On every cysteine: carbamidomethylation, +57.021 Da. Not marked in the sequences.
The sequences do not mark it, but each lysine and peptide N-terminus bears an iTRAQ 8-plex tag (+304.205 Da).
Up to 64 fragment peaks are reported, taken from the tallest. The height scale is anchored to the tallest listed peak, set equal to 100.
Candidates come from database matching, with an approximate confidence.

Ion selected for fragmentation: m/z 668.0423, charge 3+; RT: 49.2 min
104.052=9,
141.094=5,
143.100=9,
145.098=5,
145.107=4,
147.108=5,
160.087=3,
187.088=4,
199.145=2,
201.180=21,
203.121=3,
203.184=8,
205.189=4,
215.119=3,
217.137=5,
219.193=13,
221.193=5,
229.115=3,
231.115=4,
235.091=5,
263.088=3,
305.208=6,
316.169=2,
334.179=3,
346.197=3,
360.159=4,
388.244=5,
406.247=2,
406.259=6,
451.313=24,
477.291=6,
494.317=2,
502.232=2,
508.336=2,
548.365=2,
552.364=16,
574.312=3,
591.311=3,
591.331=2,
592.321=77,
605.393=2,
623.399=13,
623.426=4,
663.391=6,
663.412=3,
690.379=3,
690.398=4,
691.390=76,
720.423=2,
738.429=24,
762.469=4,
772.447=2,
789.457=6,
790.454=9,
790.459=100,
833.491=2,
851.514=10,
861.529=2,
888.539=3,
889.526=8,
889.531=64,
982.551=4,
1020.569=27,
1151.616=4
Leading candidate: TADVVVMMLDATK - 0.99
Modified residues: only the fixed ones | Formula: C73[13C]14H152N20[15N]2O26S2 | Calculated monoisotopic mass: 2001.1100 Da | Precursor mass error: -2.5 ppm | Explained intensity: 75% | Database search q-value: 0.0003 | From protein: Developmentally-regulated GTP-binding protein 2 (Drg2, Q9QXB9) | Residues: 139-151 | Organism: Mus musculus | Measured neutral mass: 2001.105 Da
Fragment matches: 790.459 b5, 592.321 b3, 691.390 b4, 889.531 b6, 1020.569 b7, 738.429 y4, 451.313 y1, 552.364 y2, 623.399 y3, 851.514 y5, 104.052 immonium M, 477.291 b2, 663.391 a4, 406.259 b1, 235.091 int. MM-CO, 982.551 y6, 231.115 int. VM, 360.159 int. MLD, 1151.616 b8, 762.469 a5, 574.312 b3-H2O, 263.088 int. MM, 203.121 int. VM-CO, 605.393 y3-H2O, 720.423 y4-H2O, 833.491 y5-H2O, 861.529 a6, 199.145 int. VV, 772.447 b5-H2O

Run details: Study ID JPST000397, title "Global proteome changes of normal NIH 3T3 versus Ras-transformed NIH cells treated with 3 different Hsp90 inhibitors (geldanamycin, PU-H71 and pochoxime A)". Origin (species): Mus musculus. Recorded for this sample: material: cultured fibroblast cells; time: 24 h treatment; medium: DMEM with 10% fetal bovine serum; mixed in run: normal NIH-3T3 and Ras-transformed NIH-3T3 cells treated with vehicle (DMSO), geldanamycin, PU-H71 or pochoxime A. Proteins were subjected to digestion with trypsin. Run on TripleTOF 5600.